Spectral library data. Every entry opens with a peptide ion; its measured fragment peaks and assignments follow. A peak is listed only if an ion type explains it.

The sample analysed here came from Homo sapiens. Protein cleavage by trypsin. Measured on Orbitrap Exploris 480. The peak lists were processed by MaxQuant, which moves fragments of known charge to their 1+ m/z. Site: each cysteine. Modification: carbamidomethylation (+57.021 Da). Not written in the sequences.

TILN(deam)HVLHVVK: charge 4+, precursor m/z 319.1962
MZ=147.113|INT=30.32 = y_1+
MZ=187.144|INT=100.00 = a_2+
MZ=209.140|INT=6.12 = int HV-CO
MZ=215.139|INT=5.52 = b_2+
MZ=225.098|INT=19.30 = int N(deam)H-CO
MZ=237.134|INT=7.23 = int HV
MZ=241.658|INT=3.01 = y_4++
MZ=246.181|INT=17.75 = y_2+
MZ=251.150|INT=4.16 = int LH
MZ=253.093|INT=10.65 = int N(deam)H
MZ=277.845|INT=6.68 = y_7+++
MZ=310.514|INT=2.84 = b_8+++
MZ=316.187|INT=5.39 = y_8+++
MZ=345.250|INT=8.19 = y_3+
MZ=347.734|INT=2.01 = y_6++
MZ=350.219|INT=15.23 = int HVL
MZ=352.162|INT=7.48 = int N(deam)HV
MZ=353.882|INT=16.37 = y_9+++
MZ=366.178|INT=3.36 = int LN(deam)H
MZ=416.264|INT=17.41 = y_7++
MZ=449.287|INT=7.48 = int VLHV
MZ=473.777|INT=28.66 = y_8++
MZ=482.309|INT=8.17 = y_4+
MZ=487.278|INT=2.03 = int HVLH
MZ=530.320|INT=7.59 = y_9++
MZ=595.392|INT=13.43 = y_5+
MZ=694.461|INT=15.94 = y_6+
Reliability: 99%